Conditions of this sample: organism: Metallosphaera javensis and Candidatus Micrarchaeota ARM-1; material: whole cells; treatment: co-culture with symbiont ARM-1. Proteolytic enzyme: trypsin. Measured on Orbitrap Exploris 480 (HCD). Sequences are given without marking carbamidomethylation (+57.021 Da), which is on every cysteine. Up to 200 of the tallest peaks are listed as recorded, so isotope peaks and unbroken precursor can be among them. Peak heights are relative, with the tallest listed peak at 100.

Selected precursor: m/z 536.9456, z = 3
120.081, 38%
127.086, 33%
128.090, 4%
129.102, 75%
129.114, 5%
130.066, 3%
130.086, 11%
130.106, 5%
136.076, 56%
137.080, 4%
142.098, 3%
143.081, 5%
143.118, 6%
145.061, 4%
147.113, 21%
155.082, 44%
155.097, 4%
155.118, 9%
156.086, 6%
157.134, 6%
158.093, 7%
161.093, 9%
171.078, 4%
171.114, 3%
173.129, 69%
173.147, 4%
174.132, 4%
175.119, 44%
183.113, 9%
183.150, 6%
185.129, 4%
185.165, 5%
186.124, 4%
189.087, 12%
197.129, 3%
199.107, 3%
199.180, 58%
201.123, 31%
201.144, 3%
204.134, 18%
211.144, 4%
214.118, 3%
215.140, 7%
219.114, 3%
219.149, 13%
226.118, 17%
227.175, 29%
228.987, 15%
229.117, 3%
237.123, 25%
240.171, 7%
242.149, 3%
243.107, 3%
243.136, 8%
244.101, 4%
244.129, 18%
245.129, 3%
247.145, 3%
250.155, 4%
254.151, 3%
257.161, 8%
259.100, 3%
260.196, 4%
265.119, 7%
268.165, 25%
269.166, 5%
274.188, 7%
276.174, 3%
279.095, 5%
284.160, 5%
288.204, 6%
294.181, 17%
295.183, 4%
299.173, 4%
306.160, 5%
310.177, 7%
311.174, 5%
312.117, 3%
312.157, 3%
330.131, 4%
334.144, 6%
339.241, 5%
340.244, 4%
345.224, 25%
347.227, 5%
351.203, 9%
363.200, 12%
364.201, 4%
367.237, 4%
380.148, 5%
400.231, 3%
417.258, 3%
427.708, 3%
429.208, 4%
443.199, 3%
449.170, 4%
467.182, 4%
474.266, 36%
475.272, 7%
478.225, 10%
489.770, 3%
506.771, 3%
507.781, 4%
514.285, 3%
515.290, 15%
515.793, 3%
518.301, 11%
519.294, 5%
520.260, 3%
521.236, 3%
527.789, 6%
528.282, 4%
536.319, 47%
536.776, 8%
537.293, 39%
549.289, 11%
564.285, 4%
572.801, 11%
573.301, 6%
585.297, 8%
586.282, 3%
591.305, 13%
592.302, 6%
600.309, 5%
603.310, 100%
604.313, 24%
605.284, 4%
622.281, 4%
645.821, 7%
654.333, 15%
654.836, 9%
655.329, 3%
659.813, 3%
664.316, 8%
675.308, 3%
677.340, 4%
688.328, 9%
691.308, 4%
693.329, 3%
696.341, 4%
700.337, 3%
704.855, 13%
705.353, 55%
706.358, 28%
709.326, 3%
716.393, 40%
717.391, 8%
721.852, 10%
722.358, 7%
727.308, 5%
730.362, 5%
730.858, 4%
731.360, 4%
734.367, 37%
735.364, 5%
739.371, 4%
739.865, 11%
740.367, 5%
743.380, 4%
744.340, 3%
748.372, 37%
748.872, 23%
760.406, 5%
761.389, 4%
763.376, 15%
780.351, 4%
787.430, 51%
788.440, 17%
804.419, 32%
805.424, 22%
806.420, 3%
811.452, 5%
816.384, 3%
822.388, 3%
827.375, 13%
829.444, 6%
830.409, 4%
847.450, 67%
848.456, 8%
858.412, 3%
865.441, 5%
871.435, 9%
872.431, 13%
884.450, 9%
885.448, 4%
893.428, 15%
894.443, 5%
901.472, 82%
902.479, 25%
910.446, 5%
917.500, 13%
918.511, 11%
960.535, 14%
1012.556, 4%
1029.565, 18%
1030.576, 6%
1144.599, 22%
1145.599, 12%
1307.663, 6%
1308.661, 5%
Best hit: ISTYDKNAIEEAVR (secure, 99%)
Modifications: none
Formula: C69H113N19O25
Theoretical neutral mass: 1607.8155 Da
Precursor mass error: -0.3 ppm
Share of listed intensity explained: 45%
Bonds covered: 13 of 13
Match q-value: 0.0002
Order not shown by the fragments: none
Fragment annotation: 603.310 (y5) | 901.472 (y8) | 173.129 (a2) | 136.076 (Imm-Y) | 787.430 (y7) | 175.119 (y1) | 716.393 (y6) | 748.372 (y13^2) | 474.266 (y4) | 201.123 (b2) | 237.123 (internal-TY-28) | 902.479 (y8 iso1) | 345.224 (y3) | 604.313 (y5 iso1) | 748.872 (y13^2 iso1) | 1144.599 (y10) | 244.129 (internal-DK) | 1029.565 (y9) | 788.440 (y7 iso1) | 515.290 (y9^2) | 654.333 (y11^2) | 893.428 (b8) | 704.855 (y12^2) | 1145.599 (y10 iso1) | 189.087 (internal-ST) | 739.865 (y13-17^2) | 572.801 (y10^2) | 183.113 (b2-18) | 884.450 (y8-17) | 161.093 (internal-ST-28) | 654.836 (y11^2 iso1) | 717.391 (y6 iso1) | 585.297 (y5-18) | 257.161 (y2-17) | 158.093 (y1-17) | 265.119 (internal-TY) | 645.821 (y11-17^2) | 274.188 (y2) | 475.272 (y4 iso1) | 1307.663 (y11) | 1030.576 (y9 iso1) | 143.118 (internal-AV-28) | 157.134 (internal-AI-28) | 573.301 (y10^2 iso1) | 380.148 (internal-TYD) | 865.441 (a8) | 284.160 (b3-18) | 740.367 (y13-17^2 iso1) | 1308.661 (y11 iso1) | 129.114 (Imm-R) | 279.095 (internal-YD) | 330.131 (internal-EEA) | 299.173 (internal-NAI) | 174.132 (a2 iso1) | 885.448 (y8-17 iso1) | 739.371 (y13-18^2) | 185.129 (internal-AI) | 429.208 (internal-DKNA) | 564.285 (y10-17^2) | 171.078 (internal-ST-18) | 696.341 (y12-17^2) | 137.080 (Imm-Y iso1) | 312.117 (internal-EEA-18) | 586.282 (y5-17) | 659.813 (b12-17^2) | 521.236 (internal-YDKN) | 515.793 (y9^2 iso1) | 171.114 (internal-AV) | 506.771 (y9-17^2)